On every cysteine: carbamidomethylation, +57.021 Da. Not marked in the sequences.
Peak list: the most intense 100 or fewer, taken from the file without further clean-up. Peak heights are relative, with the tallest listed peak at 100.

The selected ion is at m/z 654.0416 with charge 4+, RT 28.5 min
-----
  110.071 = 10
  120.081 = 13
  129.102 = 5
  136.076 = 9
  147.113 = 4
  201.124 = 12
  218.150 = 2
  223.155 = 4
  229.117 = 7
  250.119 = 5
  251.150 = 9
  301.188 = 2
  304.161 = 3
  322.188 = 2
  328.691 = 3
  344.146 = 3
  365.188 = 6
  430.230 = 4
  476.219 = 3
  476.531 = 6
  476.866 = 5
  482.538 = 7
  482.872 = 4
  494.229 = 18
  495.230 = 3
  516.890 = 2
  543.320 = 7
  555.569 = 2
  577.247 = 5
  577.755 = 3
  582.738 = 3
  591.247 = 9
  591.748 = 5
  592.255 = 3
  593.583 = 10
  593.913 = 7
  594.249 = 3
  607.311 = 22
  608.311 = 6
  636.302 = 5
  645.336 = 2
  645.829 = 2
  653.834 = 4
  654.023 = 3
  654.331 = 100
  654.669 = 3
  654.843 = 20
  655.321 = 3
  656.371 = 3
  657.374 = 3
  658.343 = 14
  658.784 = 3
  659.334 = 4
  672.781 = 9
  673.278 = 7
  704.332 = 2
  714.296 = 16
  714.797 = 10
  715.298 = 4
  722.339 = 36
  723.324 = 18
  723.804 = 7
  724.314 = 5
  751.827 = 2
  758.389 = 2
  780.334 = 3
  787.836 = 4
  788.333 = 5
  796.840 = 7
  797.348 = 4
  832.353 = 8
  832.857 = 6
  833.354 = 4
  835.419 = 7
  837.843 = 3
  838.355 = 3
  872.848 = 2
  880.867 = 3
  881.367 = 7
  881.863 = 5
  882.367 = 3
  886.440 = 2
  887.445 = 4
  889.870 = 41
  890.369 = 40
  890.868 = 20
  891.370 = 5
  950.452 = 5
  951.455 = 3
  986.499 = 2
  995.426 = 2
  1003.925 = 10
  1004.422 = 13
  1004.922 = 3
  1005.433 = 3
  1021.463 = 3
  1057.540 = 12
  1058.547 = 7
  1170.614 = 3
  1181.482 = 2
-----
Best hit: NYQHHNYSHYTFADLDLEM(ox)AK
How sure: high, 99%
Molecular formula: C116H161N31O37S; Mass error: -0.7 ppm; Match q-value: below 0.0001; Precursor neutral mass: 2612.137 Da; Order not shown by the fragments: N1-H9
Peak annotations:
mz,ion
889.870,b(14)(2+)
890.369,b(14)(2+) M+1
722.339,y(6)
607.311,y(5)
890.868,b(14)(2+) M+2
494.229,y(4)
714.296,b(11)-H2O(2+)
658.343,y(6)-CH4SO
1004.422,b(16)(2+) M+1
120.081,imm. F
201.124,y(2)-NH3
593.583,b(14)(3+)
714.797,b(11)-H2O(2+) M+1
1003.925,b(16)(2+)
110.071,imm. H
136.076,imm. Y
672.781,b(10)(2+)
591.247,b(9)(2+)
832.353,b(13)(2+)
673.278,b(10)(2+) M+1
229.117,int DL
482.538,b(11)(3+)
881.367,b(14)-NH3(2+)
593.913,b(14)(3+) M+1
796.840,b(12)(2+)
835.419,y(7)
832.857,b(13)(2+) M+1
608.311,y(5) M+1
365.188,y(3)
950.452,y(8)
891.370,b(14)(2+) M+3
250.119,a(2)
591.748,b(9)(2+) M+1
788.333,b(12)-NH3(2+)
129.102,y(1)-H2O
881.863,b(14)-NH3(2+) M+1
715.298,b(11)-H2O(2+) M+2
833.354,b(13)(2+) M+2
430.230,y(4)-CH4SO
797.348,b(12)(2+) M+1
787.836,b(12)-H2O(2+)
482.872,b(11)(3+) M+1
147.113,y(1)
880.867,b(14)-H2O(2+)
476.219,y(4)-H2O
304.161,y(5)(2+)
594.249,b(14)(3+) M+2
495.230,y(4) M+1
1005.433,b(16)(2+) M+3
882.367,b(14)-NH3(2+) M+2
951.455,y(8) M+1
1004.922,b(16)(2+) M+2
582.738,b(9)-NH3(2+)
344.146,int DLD
592.255,b(9)(2+) M+2
218.150,y(2)
301.188,y(3)-CH4SO
704.332,y(6)-H2O
1181.482,b(9)
Probable second peptide in the scan: HLAVEWGPSGVR [z=2] - b(2) 251.150, b(3) 322.188, y(7) 758.389, y(9) 986.499, y(10) 1057.540

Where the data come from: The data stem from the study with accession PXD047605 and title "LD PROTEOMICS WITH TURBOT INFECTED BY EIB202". Sample source (organism): Scophthalmus maximus. Digest: trypsin. MS2 spectra: HCD, acquired on Q Exactive HF.